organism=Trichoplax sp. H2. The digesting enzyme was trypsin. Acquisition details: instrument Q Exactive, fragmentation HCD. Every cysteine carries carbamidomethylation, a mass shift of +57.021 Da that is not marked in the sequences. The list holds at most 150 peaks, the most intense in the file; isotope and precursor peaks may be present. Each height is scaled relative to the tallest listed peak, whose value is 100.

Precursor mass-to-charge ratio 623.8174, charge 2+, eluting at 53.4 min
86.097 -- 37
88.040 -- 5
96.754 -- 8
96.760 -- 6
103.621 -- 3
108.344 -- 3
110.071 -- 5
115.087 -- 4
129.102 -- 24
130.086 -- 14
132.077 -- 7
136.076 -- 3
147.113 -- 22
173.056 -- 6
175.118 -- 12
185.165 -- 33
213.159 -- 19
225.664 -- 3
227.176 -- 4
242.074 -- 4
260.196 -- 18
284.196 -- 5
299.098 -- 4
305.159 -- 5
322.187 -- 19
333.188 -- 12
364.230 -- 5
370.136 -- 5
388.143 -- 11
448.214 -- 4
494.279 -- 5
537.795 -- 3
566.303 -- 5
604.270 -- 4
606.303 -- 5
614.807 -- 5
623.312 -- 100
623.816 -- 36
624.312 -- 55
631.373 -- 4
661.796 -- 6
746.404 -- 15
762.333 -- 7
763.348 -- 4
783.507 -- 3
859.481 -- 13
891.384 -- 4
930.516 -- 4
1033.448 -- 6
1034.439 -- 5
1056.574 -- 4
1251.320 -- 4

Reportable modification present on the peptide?
No modifications to list.

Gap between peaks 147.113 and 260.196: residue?
Gap: 113.083 | Match: leucine or isoleucine (L/I) | Residue mass: 113.084

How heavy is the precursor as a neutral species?
Take the m/z, subtract 1.00728, multiply what remains by 2, and you get 1245.620 Da.

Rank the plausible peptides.
DGSGAIDKNELK
Posterior probability: 0.99

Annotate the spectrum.
m/z 624.312: parent²⁺ iso1
m/z 86.097: Imm-L/I
m/z 623.816: parent²⁺
m/z 129.102: y1-H2O
m/z 147.113: y1
m/z 260.196: y2
m/z 746.404: y6
m/z 130.086: y1-NH3
m/z 859.481: y7
m/z 388.143: b5
m/z 173.056: b2
m/z 566.303: y11²⁺
m/z 370.136: b5-H2O
m/z 614.807: parent-H2O²⁺
m/z 494.279: y9²⁺
m/z 88.040: a1
m/z 930.516: y8
m/z 299.098: b4-H2O
m/z 631.373: y5
m/z 242.074: b3-H2O
m/z 1056.574: y10-H2O
m/z 537.795: y10²⁺

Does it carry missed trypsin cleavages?
The number of missed sites is 1: after K8.

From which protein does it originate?
EF-hand domain-containing protein (TRIADDRAFT_30001, B3S6T4, Trichoplax adhaerens), residues 96 to 107.

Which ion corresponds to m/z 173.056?
The signal at m/z 173.056 corresponds to b2, namely the first 2 residues (DG), charge 1+.

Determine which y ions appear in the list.
y1, y2, y5, y6, y7, y8, y9, y10 and y11.